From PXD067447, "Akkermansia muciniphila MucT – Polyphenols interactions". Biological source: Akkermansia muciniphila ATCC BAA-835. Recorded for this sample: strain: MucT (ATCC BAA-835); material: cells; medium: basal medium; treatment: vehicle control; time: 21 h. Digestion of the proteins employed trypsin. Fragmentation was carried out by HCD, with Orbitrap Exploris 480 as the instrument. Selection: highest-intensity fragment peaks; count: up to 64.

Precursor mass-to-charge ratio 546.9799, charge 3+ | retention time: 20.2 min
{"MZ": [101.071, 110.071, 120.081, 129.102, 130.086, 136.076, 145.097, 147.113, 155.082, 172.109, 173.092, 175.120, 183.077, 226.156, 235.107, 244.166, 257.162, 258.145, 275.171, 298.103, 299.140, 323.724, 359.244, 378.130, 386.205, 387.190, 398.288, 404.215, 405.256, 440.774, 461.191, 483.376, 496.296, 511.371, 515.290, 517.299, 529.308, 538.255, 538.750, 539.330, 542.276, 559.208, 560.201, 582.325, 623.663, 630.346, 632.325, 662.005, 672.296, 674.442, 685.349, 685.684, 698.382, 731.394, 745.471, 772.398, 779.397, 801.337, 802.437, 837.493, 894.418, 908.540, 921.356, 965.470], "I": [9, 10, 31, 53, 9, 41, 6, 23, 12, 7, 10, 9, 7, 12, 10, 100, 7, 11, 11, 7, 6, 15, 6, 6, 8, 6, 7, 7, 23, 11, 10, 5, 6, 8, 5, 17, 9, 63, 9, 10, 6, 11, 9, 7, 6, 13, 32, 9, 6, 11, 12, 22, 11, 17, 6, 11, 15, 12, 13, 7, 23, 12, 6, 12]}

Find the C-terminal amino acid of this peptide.
K (lysine).

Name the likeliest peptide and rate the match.
RLKIYYATTAVDPK (confident, 99%)

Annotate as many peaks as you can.
129.102 y1-18 | 130.086 y1-17 | 136.076 imm. Y | 147.113 y1 | 226.156 y2-18 | 244.166 y2 | 387.190 internal TAVD | 398.288 b3 | 483.376 a4 | 496.296 b8-18^2 | 511.371 b4 | 529.308 y5 | 582.325 b10-18^2 | 630.346 y6 | 674.442 b5 | 698.382 b12^2 | 731.394 y7 | 802.437 y8 | 837.493 b6 | 908.540 b7
Another precursor seems to contribute: QADFDLEQK/2 at m/z 547.26, with 275.171 y2 | 404.215 y3 | 517.299 y4 | 632.325 y5 | 779.397 y6 | 894.418 y7